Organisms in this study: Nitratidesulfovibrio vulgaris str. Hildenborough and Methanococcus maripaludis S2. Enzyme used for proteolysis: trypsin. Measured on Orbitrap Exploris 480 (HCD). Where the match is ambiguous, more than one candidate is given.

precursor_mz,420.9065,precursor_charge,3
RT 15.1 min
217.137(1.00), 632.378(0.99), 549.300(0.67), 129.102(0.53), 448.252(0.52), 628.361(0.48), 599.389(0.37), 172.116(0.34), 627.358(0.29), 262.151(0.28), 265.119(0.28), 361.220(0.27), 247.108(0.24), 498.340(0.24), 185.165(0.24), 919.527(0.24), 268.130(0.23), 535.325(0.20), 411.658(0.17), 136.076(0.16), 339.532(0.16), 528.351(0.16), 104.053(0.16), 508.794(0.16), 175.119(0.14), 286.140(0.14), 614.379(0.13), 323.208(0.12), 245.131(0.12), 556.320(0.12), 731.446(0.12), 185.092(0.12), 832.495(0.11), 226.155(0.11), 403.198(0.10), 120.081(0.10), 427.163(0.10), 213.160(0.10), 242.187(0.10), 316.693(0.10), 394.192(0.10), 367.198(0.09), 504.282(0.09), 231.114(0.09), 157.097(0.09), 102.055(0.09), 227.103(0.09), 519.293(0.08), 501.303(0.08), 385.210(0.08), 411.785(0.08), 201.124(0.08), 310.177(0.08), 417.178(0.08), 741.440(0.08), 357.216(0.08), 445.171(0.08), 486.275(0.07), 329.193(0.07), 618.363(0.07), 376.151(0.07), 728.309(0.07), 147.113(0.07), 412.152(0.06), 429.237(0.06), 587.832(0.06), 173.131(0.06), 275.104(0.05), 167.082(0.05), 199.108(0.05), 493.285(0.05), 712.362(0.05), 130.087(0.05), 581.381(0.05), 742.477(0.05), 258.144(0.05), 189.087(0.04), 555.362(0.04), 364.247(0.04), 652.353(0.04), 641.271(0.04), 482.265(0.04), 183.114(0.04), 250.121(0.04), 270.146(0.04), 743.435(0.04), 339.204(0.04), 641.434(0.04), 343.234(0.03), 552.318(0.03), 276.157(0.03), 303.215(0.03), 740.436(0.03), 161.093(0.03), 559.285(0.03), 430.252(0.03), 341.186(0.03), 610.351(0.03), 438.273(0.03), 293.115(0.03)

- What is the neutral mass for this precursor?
  That works out to 1259.698 Da: (m/z − 1.00728) × 3.

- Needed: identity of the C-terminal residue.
  It is lysine (K).

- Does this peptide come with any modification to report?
  None.

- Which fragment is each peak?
  y1 at 147.113, y2 at 310.177, y3 at 438.273, y4 at 535.325, y5 at 632.378, y5^2 at 316.693, y6 at 731.446, y7 at 832.495, y8 at 919.527, y9^2 at 508.794, y9^3 at 339.532, b2 at 245.131, y1-18 at 129.102, y1-17 at 130.087, a2 at 217.137, int. PST-18 at 268.130, int. PST at 286.140, int. PPK at 323.208, int. PSTV at 385.210, int. PSTVP at 482.265, int. PPKY at 486.275, imm(M) at 104.053, imm(Y) at 136.076

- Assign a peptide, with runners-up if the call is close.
  MIPSTVPPKYK (0.99)